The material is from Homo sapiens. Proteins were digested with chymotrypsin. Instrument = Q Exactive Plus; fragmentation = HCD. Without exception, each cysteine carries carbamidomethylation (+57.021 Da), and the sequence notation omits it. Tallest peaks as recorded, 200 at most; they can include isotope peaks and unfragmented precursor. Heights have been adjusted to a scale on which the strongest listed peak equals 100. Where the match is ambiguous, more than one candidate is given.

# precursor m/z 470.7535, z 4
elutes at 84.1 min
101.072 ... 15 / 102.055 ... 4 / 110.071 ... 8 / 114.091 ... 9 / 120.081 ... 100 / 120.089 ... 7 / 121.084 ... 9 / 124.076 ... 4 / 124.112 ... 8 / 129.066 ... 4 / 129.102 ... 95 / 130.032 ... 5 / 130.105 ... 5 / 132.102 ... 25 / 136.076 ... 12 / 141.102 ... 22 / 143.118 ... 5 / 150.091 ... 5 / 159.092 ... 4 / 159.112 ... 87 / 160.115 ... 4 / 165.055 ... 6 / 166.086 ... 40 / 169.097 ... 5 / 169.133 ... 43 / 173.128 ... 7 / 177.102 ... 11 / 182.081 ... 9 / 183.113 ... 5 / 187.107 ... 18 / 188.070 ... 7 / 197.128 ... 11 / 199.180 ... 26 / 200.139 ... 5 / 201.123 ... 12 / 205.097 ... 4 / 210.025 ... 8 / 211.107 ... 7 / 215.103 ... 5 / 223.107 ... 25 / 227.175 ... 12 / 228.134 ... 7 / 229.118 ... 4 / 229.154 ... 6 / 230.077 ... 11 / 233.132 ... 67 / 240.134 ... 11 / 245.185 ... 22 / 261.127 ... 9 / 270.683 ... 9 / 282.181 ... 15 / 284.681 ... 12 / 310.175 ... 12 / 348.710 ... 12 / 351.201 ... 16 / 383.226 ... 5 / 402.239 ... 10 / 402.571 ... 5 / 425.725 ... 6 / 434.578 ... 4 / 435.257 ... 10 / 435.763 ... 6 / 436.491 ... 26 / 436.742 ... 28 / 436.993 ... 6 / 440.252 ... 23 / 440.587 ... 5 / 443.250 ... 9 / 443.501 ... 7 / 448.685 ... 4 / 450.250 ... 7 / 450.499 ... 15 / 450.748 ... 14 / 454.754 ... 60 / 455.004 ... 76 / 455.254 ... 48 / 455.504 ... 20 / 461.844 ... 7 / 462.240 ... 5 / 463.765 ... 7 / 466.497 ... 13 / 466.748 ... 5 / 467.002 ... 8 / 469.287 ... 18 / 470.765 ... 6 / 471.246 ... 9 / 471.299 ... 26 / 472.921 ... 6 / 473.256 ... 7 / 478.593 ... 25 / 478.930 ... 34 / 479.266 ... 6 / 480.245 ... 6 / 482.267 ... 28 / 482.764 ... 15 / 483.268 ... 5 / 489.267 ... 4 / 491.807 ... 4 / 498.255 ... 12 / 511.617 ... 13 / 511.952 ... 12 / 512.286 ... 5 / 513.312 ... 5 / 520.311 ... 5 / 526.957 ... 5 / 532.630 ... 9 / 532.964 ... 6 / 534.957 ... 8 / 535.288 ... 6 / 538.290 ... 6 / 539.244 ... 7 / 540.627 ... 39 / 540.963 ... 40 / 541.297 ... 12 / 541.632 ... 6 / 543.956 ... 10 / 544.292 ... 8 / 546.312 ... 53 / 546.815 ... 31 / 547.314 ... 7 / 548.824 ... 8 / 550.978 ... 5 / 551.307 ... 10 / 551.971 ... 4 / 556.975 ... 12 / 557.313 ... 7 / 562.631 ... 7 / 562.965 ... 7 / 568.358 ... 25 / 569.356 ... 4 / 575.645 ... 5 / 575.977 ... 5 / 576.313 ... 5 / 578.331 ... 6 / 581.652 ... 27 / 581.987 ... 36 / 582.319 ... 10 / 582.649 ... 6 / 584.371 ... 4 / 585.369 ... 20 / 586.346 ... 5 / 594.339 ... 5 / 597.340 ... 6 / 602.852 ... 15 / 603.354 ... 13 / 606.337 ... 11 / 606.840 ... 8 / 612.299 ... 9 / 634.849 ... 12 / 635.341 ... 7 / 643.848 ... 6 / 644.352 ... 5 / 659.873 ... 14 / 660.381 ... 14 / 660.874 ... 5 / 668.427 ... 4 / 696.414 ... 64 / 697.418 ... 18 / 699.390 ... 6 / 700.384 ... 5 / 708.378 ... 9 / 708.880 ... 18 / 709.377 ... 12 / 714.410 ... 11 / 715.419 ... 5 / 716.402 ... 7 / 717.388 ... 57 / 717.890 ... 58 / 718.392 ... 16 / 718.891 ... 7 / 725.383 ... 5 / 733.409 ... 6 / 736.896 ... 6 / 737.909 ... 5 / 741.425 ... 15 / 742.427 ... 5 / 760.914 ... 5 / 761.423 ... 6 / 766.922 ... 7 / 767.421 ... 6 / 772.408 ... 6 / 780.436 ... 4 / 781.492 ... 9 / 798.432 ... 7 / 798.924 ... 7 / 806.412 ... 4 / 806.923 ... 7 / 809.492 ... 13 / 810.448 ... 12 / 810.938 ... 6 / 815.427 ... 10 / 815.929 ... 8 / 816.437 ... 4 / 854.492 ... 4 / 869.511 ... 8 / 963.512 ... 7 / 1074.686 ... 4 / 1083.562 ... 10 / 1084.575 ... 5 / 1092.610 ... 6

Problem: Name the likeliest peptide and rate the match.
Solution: M[Oxidation]LSVDNLKLRDVEKGF [99%]

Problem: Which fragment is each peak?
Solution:
  166.086 y(1)
  223.107 y(2)
  351.201 y(3)
  480.245 y(4)
  425.725 y(7)^2
  963.512 y(8)
  482.267 y(8)^2
  546.312 y(9)^2
  602.852 y(10)^2
  402.239 y(10)^3
  659.873 y(11)^2
  440.252 y(11)^3
  717.388 y(12)^2
  478.593 y(12)^3
  766.922 y(13)^2
  511.617 y(13)^3
  810.448 y(14)^2
  540.627 y(14)^3
  578.331 y(15)^3
  261.127 b(2)
  205.097 y(2)-18
  462.240 y(4)-18
  473.256 y(8)-18^2
  594.339 y(10)-17^2
  708.378 y(12)-18^2
  708.880 y(12)-17^2
  197.128 b(2)-64
  383.226 b(4)-64
  498.255 b(5)-64
  612.299 b(6)-64
  725.383 b(7)-64
  233.132 a(2)
  454.754 prec-64^4
  466.497 prec-17^4
  513.312 internal KLRD
  102.055 Imm-E
  120.081 Imm-F
  121.084 Imm-F iso1
  402.571 y(10)^3 iso1
  440.587 y(11)^3 iso1
  455.004 prec-64^4 iso1
  455.254 prec-64^4 iso2
  455.504 prec-64^4 iso3
  466.748 prec-17^4 iso1
  467.002 prec-17^4 iso2
  478.930 y(12)^3 iso1
  479.266 y(12)^3 iso2
  482.764 y(8)^2 iso1
  483.268 y(8)^2 iso2
  511.952 y(13)^3 iso1
  512.286 y(13)^3 iso2
  540.963 y(14)^3 iso1
  541.297 y(14)^3 iso2
  541.632 y(14)^3 iso3
  546.815 y(9)^2 iso1
  547.314 y(9)^2 iso2
  603.354 y(10)^2 iso1
  709.377 y(12)-17^2 iso1
  717.890 y(12)^2 iso1
  718.392 y(12)^2 iso2
  718.891 y(12)^2 iso3
  767.421 y(13)^2 iso1

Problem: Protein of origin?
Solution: Dynamin-1 (DNM1, Q05193), residues 564 to 579.

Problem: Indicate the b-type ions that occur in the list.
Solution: b2.

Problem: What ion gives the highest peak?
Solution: The annotation at m/z 120.081 is Imm-F, which stands for the immonium ion of phenylalanine.